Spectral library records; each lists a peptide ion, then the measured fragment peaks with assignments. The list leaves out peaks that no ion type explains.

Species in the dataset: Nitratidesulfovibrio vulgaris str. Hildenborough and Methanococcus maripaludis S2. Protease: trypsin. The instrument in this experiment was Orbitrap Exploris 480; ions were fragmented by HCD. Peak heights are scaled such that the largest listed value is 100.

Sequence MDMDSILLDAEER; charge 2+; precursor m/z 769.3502
104.053	26	Imm-M
175.120	14	y1
219.081	16	a2
247.076	50	b2
304.163	12	y2
493.145	12	b4
504.245	32	y4
619.271	40	y5
732.355	61	y6
845.440	100	y7
958.524	26	y8
1045.557	34	y9
1160.584	26	y10
Match confidence: almost certain, 99%